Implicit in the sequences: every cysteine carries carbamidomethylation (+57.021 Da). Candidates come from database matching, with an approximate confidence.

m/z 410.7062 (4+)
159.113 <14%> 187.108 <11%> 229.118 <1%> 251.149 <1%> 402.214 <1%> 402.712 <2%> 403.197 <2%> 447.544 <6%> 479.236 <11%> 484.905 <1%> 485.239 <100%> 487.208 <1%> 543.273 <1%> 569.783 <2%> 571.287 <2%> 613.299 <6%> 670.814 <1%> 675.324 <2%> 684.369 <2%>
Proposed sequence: SVLDSPSRLDEEHR, 90%
Modified residues: none; Calculated mass: 1638.7962 Da; Precursor mass error: -0.3 ppm; Explained intensity: 84%; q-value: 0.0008; From protein: Dystrobrevin (Dtnb, G3UXK0); Residues: 360-373; Species: Mus musculus; Precursor neutral mass: 1638.796 Da; Order taken from the database: S1-V2, P6-R14
Fragment matches:
* 569.783 = y9^2
* 613.299 = y10^2
* 670.814 = y11^2
* 447.544 = y11^3
* 485.239 = y12^3
* 187.108 = b2
* 159.113 = a2
* 229.118 = int LD

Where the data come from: The sample derives from Mus musculus. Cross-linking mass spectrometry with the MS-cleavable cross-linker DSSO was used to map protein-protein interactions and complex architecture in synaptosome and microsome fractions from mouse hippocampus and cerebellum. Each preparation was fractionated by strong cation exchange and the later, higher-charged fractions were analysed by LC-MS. The digesting enzyme was trypsin. Instrument: LTQ Orbitrap Elite, CID.